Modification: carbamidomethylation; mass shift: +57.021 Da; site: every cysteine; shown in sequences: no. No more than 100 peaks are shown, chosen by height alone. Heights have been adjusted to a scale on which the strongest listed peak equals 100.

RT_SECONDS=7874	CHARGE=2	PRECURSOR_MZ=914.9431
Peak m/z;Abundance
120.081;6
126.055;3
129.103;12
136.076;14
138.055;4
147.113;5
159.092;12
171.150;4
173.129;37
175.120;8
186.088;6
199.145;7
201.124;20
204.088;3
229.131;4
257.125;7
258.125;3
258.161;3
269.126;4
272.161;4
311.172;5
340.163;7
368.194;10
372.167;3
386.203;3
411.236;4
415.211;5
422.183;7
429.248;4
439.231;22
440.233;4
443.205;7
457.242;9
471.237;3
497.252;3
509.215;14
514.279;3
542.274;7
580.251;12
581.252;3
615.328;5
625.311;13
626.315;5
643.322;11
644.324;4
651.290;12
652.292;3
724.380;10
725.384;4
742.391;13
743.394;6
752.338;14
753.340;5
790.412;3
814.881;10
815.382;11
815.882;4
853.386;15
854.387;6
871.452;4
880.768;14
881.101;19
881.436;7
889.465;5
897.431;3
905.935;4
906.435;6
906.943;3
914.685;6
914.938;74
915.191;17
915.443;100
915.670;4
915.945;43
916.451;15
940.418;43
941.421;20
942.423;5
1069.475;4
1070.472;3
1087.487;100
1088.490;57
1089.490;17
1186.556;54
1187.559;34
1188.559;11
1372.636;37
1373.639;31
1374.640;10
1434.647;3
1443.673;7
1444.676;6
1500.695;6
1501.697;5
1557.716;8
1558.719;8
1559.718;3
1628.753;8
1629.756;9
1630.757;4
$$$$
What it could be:
* TVAGGAWVFSTTAASSCR: 99%
Mods: only the fixed ones | Elemental formula: C78H121N23O26S | Monoisotopic mass: 1827.8574 Da | Precursor error: +7.8 ppm | Protein: Ribosomal protein L37A (RpL37A, Q5UAP9) | Organism: Bombyx mori | Measured neutral mass: 1827.872 Da
Peaks accounted for:
immonium F 120.081
immonium W 159.092
a2 173.129
y1 175.120
int. AGG 186.088
b2 201.124
int. AGGA 257.125
int. AW 258.125
b3 272.161
b4-H2O 311.172
b5-H2O 368.194
int. GGAW 372.167
b5 386.203
y3 422.183
a6 429.248
b6-H2O 439.231
b6-H2O isotope 440.233
b6 457.242
y4 509.215
y5 580.251
y5 isotope 581.252
a7 615.328
b7-H2O 625.311
b7-H2O isotope 626.315
b7 643.322
b7 isotope 644.324
y6 651.290
y6 isotope 652.292
b8-H2O 724.380
b8-H2O isotope 725.384
b8 742.391
b8 isotope 743.394
y7 752.338
y7 isotope 753.340
y16^2+ 814.881
y16^2+ isotope 815.382
y16^2+ 2nd isotope 815.882
y8 853.386
y8 isotope 854.387
b9-H2O 871.452
b9 889.465
parent-H2O^2+ 905.935
parent-H2O^2+ isotope 906.435
parent-H2O^2+ 2nd isotope 906.943
parent^2+ 914.938
parent^2+ isotope 915.443
parent^2+ 2nd isotope 915.945
parent^2+ 3rd isotope 916.451
y9 940.418
y9 isotope 941.421
y9 2nd isotope 942.423
y10-H2O 1069.475
y10-H2O isotope 1070.472
y10 1087.487
y10 isotope 1088.490
y10 2nd isotope 1089.490
y11 1186.556
y11 isotope 1187.559
y11 2nd isotope 1188.559
y12 1372.636
y12 isotope 1373.639
y12 2nd isotope 1374.640
y13 1443.673
y13 isotope 1444.676
y14 1500.695
y14 isotope 1501.697
y15 1557.716
y15 isotope 1558.719
y15 2nd isotope 1559.718
y16 1628.753
y16 isotope 1629.756
y16 2nd isotope 1630.757

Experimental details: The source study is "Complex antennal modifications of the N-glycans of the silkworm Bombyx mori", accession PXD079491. The sample was prepared from Bombyx mori. Conditions of this sample: extract: HILIC glycopeptide enrichment, trypsin in-solution digest. Enzyme: trypsin. Data were collected with HCD fragmentation on Q Exactive HF.